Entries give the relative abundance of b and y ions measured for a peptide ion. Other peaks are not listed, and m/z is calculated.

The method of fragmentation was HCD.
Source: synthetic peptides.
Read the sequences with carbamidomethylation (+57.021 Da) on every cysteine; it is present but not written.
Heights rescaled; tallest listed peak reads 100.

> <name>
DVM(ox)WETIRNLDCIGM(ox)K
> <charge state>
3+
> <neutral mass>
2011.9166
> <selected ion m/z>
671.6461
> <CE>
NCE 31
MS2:
- ion 147.1128: 29 y1
- ion 215.1026: 51 b2
- ion 294.1482: 13 y2
- ion 351.1697: 27 y3
- ion 362.1380: 48 b3
- ion 464.2537: 8 y4
- ion 524.2501: 4 b8^2
- ion 561.7734: 9 y9^2
- ion 618.3154: 8 y10^2
- ion 624.2844: 20 y5
- ion 668.8392: 40 y11^2
- ion 733.3605: 64 y12^2
- ion 739.3113: 10 y6
- ion 826.4001: 100 y13^2
- ion 831.8843: 5 b13^2
- ion 852.3954: 3 y7
- ion 899.9178: 55 y14^2
- ion 966.4383: 6 y8
- ion 1161.5358: 4 b9
- ion 1274.6198: 3 b10

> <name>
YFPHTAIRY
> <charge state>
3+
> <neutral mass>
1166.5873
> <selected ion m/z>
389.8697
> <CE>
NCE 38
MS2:
- ion 182.0812: 7 y1
- ion 311.1390: 2 b2
- ion 338.1823: 8 y2
- ion 380.7086: 26 y6^2
- ion 429.2350: 8 y7^2
- ion 451.2664: 12 y3
- ion 522.3035: 39 y4
- ion 623.3511: 100 y5
- ion 760.4100: 33 y6
- ion 857.4628: 3 y7

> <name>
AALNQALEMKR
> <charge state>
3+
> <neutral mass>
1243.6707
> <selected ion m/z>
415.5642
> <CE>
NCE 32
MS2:
- ion 143.0815: 41 b2
- ion 175.1190: 55 y1
- ion 217.6308: 4 y3^2
- ion 256.1656: 4 b3
- ion 282.1521: 3 y4^2
- ion 303.2139: 14 y2
- ion 338.6942: 11 y5^2
- ion 370.2085: 2 b4
- ion 374.2127: 11 y6^2
- ion 434.2544: 43 y3
- ion 438.2420: 9 y7^2
- ion 495.2635: 40 y8^2
- ion 498.2671: 4 b5
- ion 551.8055: 15 y9^2
- ion 563.2970: 67 y4
- ion 569.3042: 1 b6
- ion 587.3240: 5 y10^2
- ion 676.3810: 80 y5
- ion 747.4182: 100 y6
- ion 875.4767: 28 y7
- ion 989.5197: 14 y8

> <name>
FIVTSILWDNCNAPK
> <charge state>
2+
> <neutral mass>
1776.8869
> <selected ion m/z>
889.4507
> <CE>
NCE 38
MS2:
- ion 147.1128: 16 y1
- ion 244.1656: 33 y2
- ion 261.1598: 100 b2
- ion 315.2027: 14 y3
- ion 360.2282: 7 b3
- ion 429.2456: 15 y4
- ion 461.2758: 7 b4
- ion 589.2762: 11 y5
- ion 703.3192: 21 y6
- ion 818.3461: 16 y7
- ion 1004.4254: 22 y8
- ion 1117.5095: 19 y9

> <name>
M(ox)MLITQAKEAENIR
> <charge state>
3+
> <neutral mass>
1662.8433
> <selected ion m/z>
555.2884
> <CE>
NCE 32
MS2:
- ion 175.1190: 19 y1
- ion 279.0832: 32 b2
- ion 288.2030: 3 y2
- ion 392.1672: 39 b3
- ion 402.2459: 11 y3
- ion 430.2352: 13 y7^2
- ion 465.7538: 10 y8^2
- ion 529.7831: 13 y9^2
- ion 531.2885: 14 y4
- ion 580.3069: 100 y10^2
- ion 602.3256: 51 y5
- ion 636.8489: 89 y11^2
- ion 693.3910: 92 y12^2
- ion 731.3682: 85 y6
- ion 758.9113: 23 y13^2
- ion 859.4632: 43 y7
- ion 930.5003: 46 y8
- ion 1058.5588: 14 y9
- ion 1159.6066: 21 y10

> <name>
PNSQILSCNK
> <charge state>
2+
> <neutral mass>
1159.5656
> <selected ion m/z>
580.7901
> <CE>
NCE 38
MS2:
- ion 147.1128: 100 y1
- ion 212.1030: 96 b2
- ion 261.1557: 27 y2
- ion 299.1350: 50 b3
- ion 421.1864: 39 y3
- ion 427.1936: 28 b4
- ion 508.2184: 75 y4
- ion 621.3025: 78 y5
- ion 734.3865: 35 y6
- ion 949.4772: 36 y8
- ion 1063.5200: 19 y9

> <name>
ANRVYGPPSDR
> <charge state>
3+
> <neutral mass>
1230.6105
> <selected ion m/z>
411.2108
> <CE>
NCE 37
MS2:
- ion 171.5979: 1 b3^2
- ion 175.1190: 38 y1
- ion 186.0873: 2 b2
- ion 237.6190: 5 y4^2
- ion 286.1454: 6 y5^2
- ion 290.1459: 3 y2
- ion 342.1884: 33 b3
- ion 377.1779: 11 y3
- ion 396.1878: 1 y7^2
- ion 441.2568: 10 b4
- ion 474.2307: 100 y4
- ion 523.7725: 1 y9^2
- ion 571.2834: 8 y5
- ion 580.7940: 2 y10^2
- ion 604.3202: 6 b5
- ion 628.3049: 11 y6
- ion 661.3416: 48 b6
- ion 791.3682: 3 y7
- ion 855.4471: 1 b8
- ion 890.4366: 1 y8

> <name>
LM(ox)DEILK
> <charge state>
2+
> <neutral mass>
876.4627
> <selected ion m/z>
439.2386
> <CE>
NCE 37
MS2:
- ion 147.1128: 95 y1
- ion 260.1969: 100 y2
- ion 261.1267: 28 b2
- ion 373.2809: 28 y3
- ion 376.1537: 25 b3
- ion 382.6966: 1 y6^2
- ion 502.3235: 27 y4
- ion 505.1963: 56 b4
- ion 617.3505: 40 y5
- ion 618.2803: 2 b5
- ion 764.3859: 29 y6

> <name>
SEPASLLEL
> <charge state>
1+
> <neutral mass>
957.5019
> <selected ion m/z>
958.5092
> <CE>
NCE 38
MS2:
- ion 217.0819: 100 b2
- ion 261.1445: 24 y2
- ion 314.1347: 84 b3
- ion 472.2038: 26 b5
- ion 585.2878: 28 b6

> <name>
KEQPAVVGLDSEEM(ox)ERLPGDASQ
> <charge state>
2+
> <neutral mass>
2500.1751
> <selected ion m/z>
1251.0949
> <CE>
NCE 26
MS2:
- ion 147.0764: 1 y1
- ion 258.1448: 2 b2
- ion 386.2034: 42 b3
- ion 483.2562: 1 b4
- ion 554.2933: 11 b5
- ion 574.2467: 45 y6
- ion 653.3617: 37 b6
- ion 687.3308: 7 y7
- ion 752.4301: 51 b7
- ion 809.4516: 6 b8
- ion 843.4319: 9 y8
- ion 922.5356: 14 b9
- ion 964.4751: 3 b17^2
- ion 972.4745: 3 y9
- ion 1013.0015: 2 b18^2
- ion 1037.5626: 34 b10
- ion 1041.5122: 3 b19^2
- ion 1058.4968: 20 y20^2
- ion 1099.0258: 100 b20^2
- ion 1119.5099: 6 y10
- ion 1122.5261: 15 y21^2
- ion 1124.5946: 2 b11
- ion 1134.5443: 11 b21^2
- ion 1178.0603: 18 b22^2
- ion 1187.0474: 13 y22^2
- ion 1248.5525: 5 y11
- ion 1253.6372: 4 b12
- ion 1382.6798: 2 b13
- ion 1464.6271: 9 y13